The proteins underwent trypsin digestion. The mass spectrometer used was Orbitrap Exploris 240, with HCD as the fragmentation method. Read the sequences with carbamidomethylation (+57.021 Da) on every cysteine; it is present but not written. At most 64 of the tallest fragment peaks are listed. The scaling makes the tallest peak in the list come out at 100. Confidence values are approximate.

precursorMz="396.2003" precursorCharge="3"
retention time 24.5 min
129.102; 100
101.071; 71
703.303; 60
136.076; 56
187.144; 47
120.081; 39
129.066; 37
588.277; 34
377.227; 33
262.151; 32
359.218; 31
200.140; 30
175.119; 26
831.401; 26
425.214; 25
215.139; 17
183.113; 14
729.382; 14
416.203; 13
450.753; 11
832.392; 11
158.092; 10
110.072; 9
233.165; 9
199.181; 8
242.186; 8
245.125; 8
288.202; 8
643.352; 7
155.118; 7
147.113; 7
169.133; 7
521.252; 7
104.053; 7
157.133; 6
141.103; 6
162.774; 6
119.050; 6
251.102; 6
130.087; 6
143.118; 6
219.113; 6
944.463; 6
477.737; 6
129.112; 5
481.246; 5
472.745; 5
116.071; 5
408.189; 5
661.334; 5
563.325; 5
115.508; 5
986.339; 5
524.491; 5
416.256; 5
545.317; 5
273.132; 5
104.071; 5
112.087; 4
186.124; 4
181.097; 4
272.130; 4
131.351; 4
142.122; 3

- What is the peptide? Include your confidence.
  GANLKDYYSR
Conf.: very strong, 99%

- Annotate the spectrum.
  101.071: a2
112.087: immonium R-NH3
129.066: b2
129.112: immonium R
136.076: immonium Y
158.092: y1-NH3
175.119: y1
242.186: int(LK)
245.125: y2-NH3
251.102: int(YS)
262.151: y2
408.189: y3-NH3
416.203: y6 2+
425.214: y3
472.745: y7 2+
521.252: y8-NH3 2+
588.277: y4
703.303: y5
831.401: y6